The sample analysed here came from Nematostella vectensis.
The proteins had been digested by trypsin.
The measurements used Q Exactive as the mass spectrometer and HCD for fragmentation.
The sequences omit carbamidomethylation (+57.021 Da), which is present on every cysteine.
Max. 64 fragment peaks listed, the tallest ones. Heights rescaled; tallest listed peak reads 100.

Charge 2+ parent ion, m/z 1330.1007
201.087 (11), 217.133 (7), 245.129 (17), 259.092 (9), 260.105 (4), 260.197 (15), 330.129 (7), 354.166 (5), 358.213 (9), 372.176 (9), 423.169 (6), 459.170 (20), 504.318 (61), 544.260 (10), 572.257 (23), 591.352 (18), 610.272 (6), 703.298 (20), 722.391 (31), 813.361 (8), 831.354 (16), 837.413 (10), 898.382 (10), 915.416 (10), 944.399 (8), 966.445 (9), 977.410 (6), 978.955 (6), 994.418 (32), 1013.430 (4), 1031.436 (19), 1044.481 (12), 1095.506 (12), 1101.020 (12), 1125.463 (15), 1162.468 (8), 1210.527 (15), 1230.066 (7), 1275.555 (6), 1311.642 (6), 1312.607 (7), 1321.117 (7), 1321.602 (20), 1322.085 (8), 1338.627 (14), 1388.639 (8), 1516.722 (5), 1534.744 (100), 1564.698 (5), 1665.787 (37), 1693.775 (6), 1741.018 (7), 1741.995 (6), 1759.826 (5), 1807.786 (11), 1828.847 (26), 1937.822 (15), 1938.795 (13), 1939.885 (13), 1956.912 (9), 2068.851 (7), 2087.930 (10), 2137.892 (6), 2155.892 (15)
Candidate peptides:
1) AEEELMQYMPVKDEEDMSPFLK (confident)
Mods: none; Mass error: -1.3 ppm; Share of listed intensity explained: 78%; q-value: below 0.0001; Taxon: Nematostella vectensis
Fragment matches:
201.087	b2
217.133	int(PF-CO)
245.129	int(PF)
259.092	int(EE)
260.105	int(MQ)
260.197	y2
330.129	b3
354.166	int(EEL-H2O)
358.213	int(PFL)
372.176	int(EEL)
423.169	int(MQY)
459.170	b4
504.318	y4
544.260	a5
572.257	b5
591.352	y5
703.298	b6
722.391	y6
831.354	b7
837.413	y7
978.955	y16++
994.418	b8
1044.481	y17++
1095.506	y9
1101.020	y18++
1125.463	b9
1210.527	y10
1230.066	y20++
1321.117	p-H2O++
1338.627	y11
1516.722	y13-H2O
1534.744	y13
1564.698	b13
1665.787	y14
1828.847	y15
1937.822	b16
1939.885	y16-NH3
1956.912	y16
2068.851	b17
2087.930	y17
2137.892	b18-H2O
2155.892	b18